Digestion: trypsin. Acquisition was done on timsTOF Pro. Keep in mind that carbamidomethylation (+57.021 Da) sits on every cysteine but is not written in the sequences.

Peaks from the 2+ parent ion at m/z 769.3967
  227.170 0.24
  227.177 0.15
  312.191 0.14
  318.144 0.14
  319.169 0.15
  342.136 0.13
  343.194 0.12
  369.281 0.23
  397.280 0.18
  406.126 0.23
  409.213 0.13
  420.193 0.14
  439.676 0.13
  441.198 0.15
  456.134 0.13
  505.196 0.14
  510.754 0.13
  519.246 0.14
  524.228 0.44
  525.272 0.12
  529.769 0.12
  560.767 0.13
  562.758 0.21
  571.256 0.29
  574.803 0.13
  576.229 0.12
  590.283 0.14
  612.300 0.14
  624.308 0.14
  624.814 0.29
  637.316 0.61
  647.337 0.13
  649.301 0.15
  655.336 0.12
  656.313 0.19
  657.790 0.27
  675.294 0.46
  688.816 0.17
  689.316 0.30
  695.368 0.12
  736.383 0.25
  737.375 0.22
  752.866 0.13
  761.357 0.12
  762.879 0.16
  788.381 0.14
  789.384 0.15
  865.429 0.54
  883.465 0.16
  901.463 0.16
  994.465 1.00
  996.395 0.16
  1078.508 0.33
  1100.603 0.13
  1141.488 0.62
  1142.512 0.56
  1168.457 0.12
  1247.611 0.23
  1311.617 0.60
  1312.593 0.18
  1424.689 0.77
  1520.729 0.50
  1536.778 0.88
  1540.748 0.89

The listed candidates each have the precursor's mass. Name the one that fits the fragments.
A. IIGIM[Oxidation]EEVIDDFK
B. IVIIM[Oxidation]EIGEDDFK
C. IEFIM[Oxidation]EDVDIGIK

Candidate A: IIGIM[Oxidation]EEVIDDFK.

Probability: 99%
Ion assignments: y3 at 409.213, y4 at 524.228, y5 at 637.316, y6 at 736.383, y7 at 865.429, y8 at 994.465, y9 at 1141.488, y9 2+ at 571.256, y11 at 1311.617, y11 2+ at 656.313, y12 at 1424.689, b2 at 227.177, b4 at 397.280, b8 at 901.463, y11-CH4SO at 1247.611, y11-CH4SO 2+ at 624.308, b6-H2O at 655.336, b8-H2O at 883.465, a4 at 369.281, internal M[Oxidation]EE at 406.126, internal M[Oxidation]EEV at 505.196